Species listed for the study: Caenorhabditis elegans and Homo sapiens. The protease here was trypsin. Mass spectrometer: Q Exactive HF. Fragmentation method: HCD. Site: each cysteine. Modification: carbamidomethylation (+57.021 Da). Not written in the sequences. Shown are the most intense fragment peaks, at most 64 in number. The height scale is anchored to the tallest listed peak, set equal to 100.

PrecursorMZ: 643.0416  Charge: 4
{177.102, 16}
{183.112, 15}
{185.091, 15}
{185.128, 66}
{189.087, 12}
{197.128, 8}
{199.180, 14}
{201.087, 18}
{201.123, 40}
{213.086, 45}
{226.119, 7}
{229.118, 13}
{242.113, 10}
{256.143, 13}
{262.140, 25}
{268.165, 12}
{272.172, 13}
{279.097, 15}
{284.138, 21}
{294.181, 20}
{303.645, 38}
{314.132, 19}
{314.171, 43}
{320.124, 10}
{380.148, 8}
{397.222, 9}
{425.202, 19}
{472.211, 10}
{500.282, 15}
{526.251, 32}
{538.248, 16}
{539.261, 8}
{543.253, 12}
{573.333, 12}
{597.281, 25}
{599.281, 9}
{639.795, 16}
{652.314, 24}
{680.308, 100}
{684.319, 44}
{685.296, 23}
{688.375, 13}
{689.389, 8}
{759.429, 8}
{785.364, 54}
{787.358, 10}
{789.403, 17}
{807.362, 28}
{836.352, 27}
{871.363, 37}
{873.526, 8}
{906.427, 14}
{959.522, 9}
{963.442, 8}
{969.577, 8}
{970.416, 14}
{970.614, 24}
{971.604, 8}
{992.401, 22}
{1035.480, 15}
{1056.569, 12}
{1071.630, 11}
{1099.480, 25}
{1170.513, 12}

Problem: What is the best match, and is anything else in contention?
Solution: RDAEAHPWLSDYDDLTSATYDK
Confidence: 0.99
Alternatives: none found

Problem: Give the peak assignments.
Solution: 680.31 [b6] | 785.36 [y7] | 684.32 [y6] | 526.25 [y4] | 836.35 [b14++] | 262.14 [y2] | 597.28 [y5] | 652.31 [a6] | 425.20 [y3] | 639.80 [b11++] | 543.25 [b5] | 472.21 [b4] | 397.22 [internal PWL] | 599.28 [internal PWLSD] | 963.44 [b8]